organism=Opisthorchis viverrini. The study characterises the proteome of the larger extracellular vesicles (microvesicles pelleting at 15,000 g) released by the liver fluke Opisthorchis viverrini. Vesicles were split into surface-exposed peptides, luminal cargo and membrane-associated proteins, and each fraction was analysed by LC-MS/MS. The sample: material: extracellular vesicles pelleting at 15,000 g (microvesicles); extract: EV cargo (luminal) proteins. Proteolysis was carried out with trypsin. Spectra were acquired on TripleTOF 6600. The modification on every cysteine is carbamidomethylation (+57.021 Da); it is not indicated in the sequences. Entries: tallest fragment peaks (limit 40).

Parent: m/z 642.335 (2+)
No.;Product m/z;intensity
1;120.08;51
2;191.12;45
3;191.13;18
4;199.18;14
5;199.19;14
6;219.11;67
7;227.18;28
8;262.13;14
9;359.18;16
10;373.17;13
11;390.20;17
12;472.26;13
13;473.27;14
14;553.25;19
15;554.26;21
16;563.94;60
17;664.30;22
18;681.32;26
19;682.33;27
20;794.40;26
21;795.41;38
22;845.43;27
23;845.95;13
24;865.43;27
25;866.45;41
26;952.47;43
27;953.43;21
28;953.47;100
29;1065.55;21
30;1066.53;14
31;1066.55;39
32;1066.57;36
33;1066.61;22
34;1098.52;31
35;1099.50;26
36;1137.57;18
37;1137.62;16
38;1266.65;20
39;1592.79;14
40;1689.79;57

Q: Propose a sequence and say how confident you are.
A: FALSALQYQDK
Match probability: 99%

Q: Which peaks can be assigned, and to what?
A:
| m/z | ion |
|---|---|
| 390.20 | y3 |
| 681.32 | y5 |
| 794.40 | y6 |
| 865.43 | y7 |
| 952.47 | y8 |
| 1065.55 | y9 |
| 219.11 | b2 |
| 1137.57 | b10 |
| 373.17 | y3-NH3 |
| 664.30 | y5-NH3 |
| 472.26 | b5-H2O |
| 191.12 | a2 |
| 120.08 | F immonium |

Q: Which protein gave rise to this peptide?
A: Uncharacterized protein (X801_08048, A0A1S8WNZ4), residues 242 to 252.

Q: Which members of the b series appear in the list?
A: b2 and b10.